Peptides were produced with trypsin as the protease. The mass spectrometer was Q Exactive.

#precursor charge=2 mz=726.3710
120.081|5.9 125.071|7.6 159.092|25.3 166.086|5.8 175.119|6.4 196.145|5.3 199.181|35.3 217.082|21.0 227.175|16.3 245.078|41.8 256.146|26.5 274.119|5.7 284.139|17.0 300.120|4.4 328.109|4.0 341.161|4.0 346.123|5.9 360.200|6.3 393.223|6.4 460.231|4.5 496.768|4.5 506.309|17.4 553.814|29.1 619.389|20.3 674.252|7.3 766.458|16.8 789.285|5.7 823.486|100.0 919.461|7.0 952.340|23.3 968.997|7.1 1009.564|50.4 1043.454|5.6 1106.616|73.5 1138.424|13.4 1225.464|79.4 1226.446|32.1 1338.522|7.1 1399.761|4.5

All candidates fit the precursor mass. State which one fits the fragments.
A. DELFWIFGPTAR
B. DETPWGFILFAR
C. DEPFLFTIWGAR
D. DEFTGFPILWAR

B (DETPWGFILFAR). Totals of matched b and y ions: 2 for A, 11 for B, 2 for C and 2 for D.

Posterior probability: 0.99
Annotated peaks: 120.081 = imm F; 159.092 = imm W; 175.119 = y1; 199.181 = int. IL-CO; 217.082 = a2; 227.175 = int. IL; 245.078 = b2; 256.146 = int. PW-CO; 284.139 = int. PW; 328.109 = b3-H2O; 341.161 = int. PWG; 346.123 = b3; 393.223 = y3; 496.768 = y8-NH3++; 506.309 = y4; 553.814 = y9++; 619.389 = y5; 766.458 = y6; 823.486 = y7; 1009.564 = y8; 1106.616 = y9